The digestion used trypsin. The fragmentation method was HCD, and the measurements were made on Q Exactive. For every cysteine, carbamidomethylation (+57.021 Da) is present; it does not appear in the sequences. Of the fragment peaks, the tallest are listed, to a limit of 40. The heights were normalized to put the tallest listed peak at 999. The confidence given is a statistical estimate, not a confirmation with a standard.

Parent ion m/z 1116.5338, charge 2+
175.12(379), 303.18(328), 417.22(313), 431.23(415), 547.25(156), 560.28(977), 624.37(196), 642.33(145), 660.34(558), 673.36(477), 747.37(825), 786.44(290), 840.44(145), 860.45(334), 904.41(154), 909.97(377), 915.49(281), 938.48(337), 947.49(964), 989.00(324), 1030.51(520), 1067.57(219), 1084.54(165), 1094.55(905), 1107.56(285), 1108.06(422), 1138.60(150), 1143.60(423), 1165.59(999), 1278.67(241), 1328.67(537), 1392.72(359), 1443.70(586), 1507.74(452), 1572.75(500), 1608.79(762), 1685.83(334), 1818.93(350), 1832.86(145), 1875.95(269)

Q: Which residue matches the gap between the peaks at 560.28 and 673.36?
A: The spacing comes out at 113.08. That corresponds to leucine or isoleucine (L/I), residue mass 113.08.

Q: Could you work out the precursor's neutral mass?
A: 2231.053 Da, i.e. (m/z − 1.00728) × 2.

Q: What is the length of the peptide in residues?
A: Peptide length = 19 residues.

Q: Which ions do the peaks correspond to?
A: 175.12 [y1 +R] | 303.18 [y2 +Q] | 431.23 [y3 +Q] | 560.28 [y4 +E] | 673.36 [y5 +I] | 786.44 [y6 +L] | 915.49 [y7 +E] | 1030.51 [y8 +D] | 1143.60 [y9 +L] | 1328.67 [y11 +GQ] | 1443.70 [y12 +D] | 1572.75 [y13 +E] | 1685.83 [y14 +L] | 1832.86 [y15 +M(ox)] | 547.25 [b5] | 660.34 [b6 +L] | 904.41 [b8 +ED] | 642.33 [b6-H2O] | 1084.54 [p-CH4SO++]

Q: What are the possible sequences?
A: TLGQM(ox)LEDGQLDELIEQQR
Est. probability: 0.90

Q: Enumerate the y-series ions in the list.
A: y1, y2, y3, y4, y5, y6, y7, y8, y9, y11, y12, y13, y14 and y15.

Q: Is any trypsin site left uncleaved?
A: No missed sites.

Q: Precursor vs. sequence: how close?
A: The calculated value is m/z 1116.5443, and the resulting error is -9.4 ppm.